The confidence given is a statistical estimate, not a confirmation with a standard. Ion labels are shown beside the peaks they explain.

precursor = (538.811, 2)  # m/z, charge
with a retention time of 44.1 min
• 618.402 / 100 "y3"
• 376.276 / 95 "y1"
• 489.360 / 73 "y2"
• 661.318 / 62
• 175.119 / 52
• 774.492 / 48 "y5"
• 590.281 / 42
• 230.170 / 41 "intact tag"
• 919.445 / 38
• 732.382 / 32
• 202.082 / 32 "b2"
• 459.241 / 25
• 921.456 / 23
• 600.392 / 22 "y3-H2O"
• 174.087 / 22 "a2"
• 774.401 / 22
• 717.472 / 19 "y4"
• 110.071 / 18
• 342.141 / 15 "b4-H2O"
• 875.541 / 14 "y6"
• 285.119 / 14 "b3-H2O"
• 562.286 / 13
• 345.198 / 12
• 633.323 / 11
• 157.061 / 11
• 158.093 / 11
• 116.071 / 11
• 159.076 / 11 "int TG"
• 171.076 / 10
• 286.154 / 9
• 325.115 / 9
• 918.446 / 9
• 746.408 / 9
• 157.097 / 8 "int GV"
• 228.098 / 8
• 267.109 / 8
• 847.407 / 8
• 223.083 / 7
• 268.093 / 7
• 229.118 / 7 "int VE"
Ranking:
1. NSTGVEIK[TMT6plex] (0.99)
Monoisotopic mass: 1075.6076 Da
Bonds covered: 6 of 7
From protein: CCR4-NOT transcription complex subunit 11 (CNOT11, Q9UKZ1)
Residues: 320-327
Measured neutral mass: 1075.607 Da

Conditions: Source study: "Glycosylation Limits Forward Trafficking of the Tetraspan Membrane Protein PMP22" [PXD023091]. This sample is of Homo sapiens origin. The proteins were cleaved with trypsin. Fragmentation mode: HCD.